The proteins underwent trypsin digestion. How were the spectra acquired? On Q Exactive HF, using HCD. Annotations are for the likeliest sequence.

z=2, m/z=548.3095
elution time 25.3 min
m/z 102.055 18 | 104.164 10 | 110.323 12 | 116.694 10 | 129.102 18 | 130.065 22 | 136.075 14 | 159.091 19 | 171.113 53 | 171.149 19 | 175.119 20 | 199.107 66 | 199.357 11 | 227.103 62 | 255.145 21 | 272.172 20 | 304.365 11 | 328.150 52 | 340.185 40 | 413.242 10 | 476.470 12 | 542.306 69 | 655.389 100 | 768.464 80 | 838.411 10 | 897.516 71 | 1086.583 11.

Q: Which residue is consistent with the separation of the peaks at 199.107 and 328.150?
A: A gap of 129.043 fits glutamate (E), residue mass 129.043.

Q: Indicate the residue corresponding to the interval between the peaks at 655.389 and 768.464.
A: Between the peaks lies a gap of 113.075, matching leucine or isoleucine (L/I), for which the residue mass is 113.084.

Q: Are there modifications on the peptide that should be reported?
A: Nope.

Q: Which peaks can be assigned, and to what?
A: 175.119 = y1 | 272.172 = y2 | 542.306 = y5 | 655.389 = y6 | 768.464 = y7 | 897.516 = y8 | 199.107 = b2 | 328.150 = b3 | 255.145 = y2-NH3 | 171.113 = a2 | 227.103 = int. PE | 340.185 = int. PEI | 102.055 = imm. E

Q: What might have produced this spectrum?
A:
  TPEILAQAPR (confidence 99%)

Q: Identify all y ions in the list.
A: y1, y2, y5, y6, y7 and y8.

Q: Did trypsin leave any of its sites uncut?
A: There are none.

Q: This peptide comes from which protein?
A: Mitochondrial import inner membrane translocase subunit TIM23 (PCOR1329_LOCUS59881, A0ABN9VRV8, Prorocentrum cordatum), residues 14 to 23.

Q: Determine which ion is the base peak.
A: The annotation at m/z 655.389 is y6, which stands for the last 6 residues (LAQAPR), charge 1+.